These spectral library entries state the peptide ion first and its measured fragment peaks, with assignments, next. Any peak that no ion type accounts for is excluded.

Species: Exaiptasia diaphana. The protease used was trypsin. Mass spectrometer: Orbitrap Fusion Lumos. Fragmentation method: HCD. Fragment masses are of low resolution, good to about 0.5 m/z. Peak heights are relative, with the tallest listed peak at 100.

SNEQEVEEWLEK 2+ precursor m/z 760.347
129.18	100	y1-H2O
147.11	67	y1
159.05	37	imm W
202.17	100	b2
276.20	45	y2
313.19	40	b3-H2O
314.21	65	b3-NH3
331.30	71	b3
389.31	28	y3
442.32	29	b4-NH3
459.39	32	b4
531.28	27	y8(2+)
575.35	47	y4
704.41	30	y5
833.47	52	y6
834.49	27	y6 isotope
932.56	51	y7
1061.61	47	y8
1062.58	39	y8 isotope
ID confidence: 0.99

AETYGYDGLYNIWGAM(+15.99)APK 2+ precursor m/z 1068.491
129.13	28	y1-H2O
136.14	71	imm Y
147.12	27	y1
173.14	39	a2
183.16	24	b2-H2O
201.13	95	b2
244.09	58	y2
284.12	53	b3-H2O
302.12	40	b3
315.26	34	y3
462.20	33	y4
533.26	45	y5
590.36	84	y6
591.36	33	y6 isotope
776.45	100	y7
777.41	40	y7 isotope
857.49	29	b8
889.52	27	y8
1003.55	50	y9
1004.64	37	y9 isotope
1166.60	55	y10
1167.65	45	y10 isotope
1336.77	28	y12
1337.66	27	y12 isotope
ID confidence: 0.99

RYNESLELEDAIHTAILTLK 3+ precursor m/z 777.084
129.15	100	a1 or y1-H2O
136.08	60	imm Y
147.09	62	y1
503.36	42	b8(2+)
598.41	40	y11(2+)
759.51	97	y7
760.48	40	y7 isotope
763.37	47	b6
836.47	55	b14(2+)
892.48	61	b7
896.55	71	y8
928.75	63	b16(2+)
985.17	47	b17(2+)
1026.73	66	b18-H2O(2+)
ID confidence: 0.99

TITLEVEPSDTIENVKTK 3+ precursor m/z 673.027
129.18	41	y1-H2O
147.18	15	y1
187.21	100	a2
215.15	45	b2
298.23	11	b3-H2O
316.21	9	b3
358.32	10	y3-H2O
376.30	9	y3
475.36	8	y4
571.35	8	y5-H2O
589.40	10	y5
616.57	41	y11(2+)
639.43	14	b6-H2O or y17(3+)
701.58	8	y6-NH3
718.42	15	y6
831.50	9	y7
1134.63	8	y10
1231.74	42	y11
1232.71	27	y11 isotope
ID confidence: 0.99

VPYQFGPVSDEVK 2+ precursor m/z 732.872
120.03	83	imm F
129.18	87	y1-H2O
136.17	100	imm Y
147.10	40	y1
169.18	45	a2
197.27	40	b2
246.19	59	y2
360.24	29	b3
387.28	27	y7(2+)
488.40	31	b4
577.31	28	y5
675.32	45	b6-NH3
683.56	55	y12(2+)
692.45	31	b6
724.01	30	precursor-H2O(2+)
773.48	37	y7
830.49	90	y8
831.42	47	y8 isotope
977.49	82	y9
978.55	38	y9 isotope
1088.62	31	y10-NH3
1268.61	35	y11
ID confidence: 0.99